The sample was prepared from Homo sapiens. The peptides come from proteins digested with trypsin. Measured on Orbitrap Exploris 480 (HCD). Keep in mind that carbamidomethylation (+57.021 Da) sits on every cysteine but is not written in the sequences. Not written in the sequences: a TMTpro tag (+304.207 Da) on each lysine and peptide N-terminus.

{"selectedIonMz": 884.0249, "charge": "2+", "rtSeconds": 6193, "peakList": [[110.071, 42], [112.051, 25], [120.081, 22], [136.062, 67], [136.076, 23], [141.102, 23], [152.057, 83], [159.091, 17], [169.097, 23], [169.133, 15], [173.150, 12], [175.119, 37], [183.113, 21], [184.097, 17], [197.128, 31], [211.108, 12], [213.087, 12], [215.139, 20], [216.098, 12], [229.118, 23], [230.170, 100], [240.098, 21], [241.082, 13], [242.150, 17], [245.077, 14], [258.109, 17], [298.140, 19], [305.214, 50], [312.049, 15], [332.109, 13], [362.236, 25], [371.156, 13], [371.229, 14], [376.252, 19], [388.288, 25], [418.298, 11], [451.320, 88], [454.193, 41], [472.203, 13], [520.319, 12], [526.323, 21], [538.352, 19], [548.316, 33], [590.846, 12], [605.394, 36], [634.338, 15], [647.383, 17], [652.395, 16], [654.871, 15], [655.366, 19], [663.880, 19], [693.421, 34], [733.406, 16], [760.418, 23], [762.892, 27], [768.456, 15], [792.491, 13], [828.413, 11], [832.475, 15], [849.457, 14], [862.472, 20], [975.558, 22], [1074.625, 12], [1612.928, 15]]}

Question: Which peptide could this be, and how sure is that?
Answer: GWVNTLVGGQK (prob. 99%)

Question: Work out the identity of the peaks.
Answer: imm. W = 159.091, intact tag = 305.214, b1 = 362.236, y1 = 451.320, a2 = 520.319, b2 = 548.316, b3 = 647.383, y4 = 693.421, y5 = 792.491, b5 = 862.472, b6 = 975.558, b7 = 1074.625

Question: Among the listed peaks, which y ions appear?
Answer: y1, y4 and y5.